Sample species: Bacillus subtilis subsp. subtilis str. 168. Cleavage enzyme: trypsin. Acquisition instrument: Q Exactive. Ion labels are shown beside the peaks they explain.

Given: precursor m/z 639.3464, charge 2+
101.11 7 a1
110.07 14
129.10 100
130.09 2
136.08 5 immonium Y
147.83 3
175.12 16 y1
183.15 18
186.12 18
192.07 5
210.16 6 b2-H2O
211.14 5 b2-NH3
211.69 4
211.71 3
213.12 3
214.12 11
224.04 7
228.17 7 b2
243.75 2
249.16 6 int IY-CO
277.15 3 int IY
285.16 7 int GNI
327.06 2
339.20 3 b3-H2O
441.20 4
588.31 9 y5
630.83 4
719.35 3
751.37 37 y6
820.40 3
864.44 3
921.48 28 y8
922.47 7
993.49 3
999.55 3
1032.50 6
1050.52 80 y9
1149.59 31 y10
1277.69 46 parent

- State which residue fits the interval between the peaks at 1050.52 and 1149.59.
  The gap amounts to 99.07; the matching residue is valine (V) at residue mass 99.07.

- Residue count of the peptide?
  11 residues long.

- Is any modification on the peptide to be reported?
  No, none.

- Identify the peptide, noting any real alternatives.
  KVEGIYGNIER
How sure: almost certain, 99%

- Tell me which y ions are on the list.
  y1, y5, y6, y8, y9 and y10.